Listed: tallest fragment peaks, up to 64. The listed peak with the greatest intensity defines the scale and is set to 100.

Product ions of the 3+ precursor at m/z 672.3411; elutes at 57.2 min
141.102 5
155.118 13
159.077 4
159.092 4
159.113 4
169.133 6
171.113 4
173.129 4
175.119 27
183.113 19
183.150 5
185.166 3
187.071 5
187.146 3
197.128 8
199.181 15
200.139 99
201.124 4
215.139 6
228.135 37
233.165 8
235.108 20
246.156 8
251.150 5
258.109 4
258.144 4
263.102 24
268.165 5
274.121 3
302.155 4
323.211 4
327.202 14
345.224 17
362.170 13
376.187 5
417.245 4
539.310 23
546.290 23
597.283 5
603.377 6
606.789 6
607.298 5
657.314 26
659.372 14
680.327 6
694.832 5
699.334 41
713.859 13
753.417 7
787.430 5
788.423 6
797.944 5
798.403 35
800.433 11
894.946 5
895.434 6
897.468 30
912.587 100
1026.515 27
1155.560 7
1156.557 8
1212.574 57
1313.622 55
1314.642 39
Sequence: NLVDFLTGEEVVC(+57.02)H(+57.02)VAR
Assignment confidence: 90%
Competing matches: nothing close
PTMs: carbamidomethylation on C13 and carbamidomethylation on H14
Monoisotopic mass: 2013.9942 Da
Bonds covered: 14 of 16
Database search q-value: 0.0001
Taxon: Homo sapiens
Neutral mass: 2014.001 Da
Order taken from the database: N1-L2, D4-F5
Annotation:
141.102 5 unknown
155.118 13 unknown
159.077 4 int. TG
159.092 4 unknown
159.113 4 unknown
169.133 6 unknown
171.113 4 int. VA
173.129 4 unknown
175.119 27 y1
183.113 19 unknown
183.150 5 unknown
185.166 3 unknown
187.071 5 int. GE
187.146 3 int. LT-CO
197.128 8 int. LT-H2O
199.181 15 unknown
200.139 99 a2
201.124 4 unknown
215.139 6 int. LT
228.135 37 b2
233.165 8 unknown
235.108 20 int. DF-CO
246.156 8 y2
251.150 5 unknown
258.109 4 unknown
258.144 4 unknown
263.102 24 int. DF
268.165 5 unknown
274.121 3 unknown
302.155 4 unknown
323.211 4 unknown
327.202 14 b3
345.224 17 y3
362.170 13 int. VDF
376.187 5 int. DFL
417.245 4 unknown
539.310 23 y4
546.290 23 unknown
597.283 5 unknown
603.377 6 unknown
606.789 6 y10^2
607.298 5 unknown
657.314 26 y11^2
659.372 14 unknown
680.327 6 unknown
694.832 5 unknown
699.334 41 y5
713.859 13 y12^2
753.417 7 unknown
787.430 5 unknown
788.423 6 unknown
797.944 5 unknown
798.403 35 y6
800.433 11 unknown
894.946 5 unknown
895.434 6 unknown
897.468 30 y7
912.587 100 unknown
1026.515 27 y8
1155.560 7 y9
1156.557 8 y9 M+1
1212.574 57 y10
1313.622 55 y11
1314.642 39 unknown

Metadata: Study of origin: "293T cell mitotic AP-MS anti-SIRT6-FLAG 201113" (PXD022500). Sampled organism(s): Homo sapiens. Sample details: strain: HEK293T; material: cells; treatment: paclitaxel (mitotic arrest); time: mitosis; medium: DMEM with 10% fetal bovine serum; extract: anti-FLAG immunoprecipitation, in-gel digest. Protein cleavage by trypsin. Spectra were recorded on Q Exactive HF using HCD fragmentation.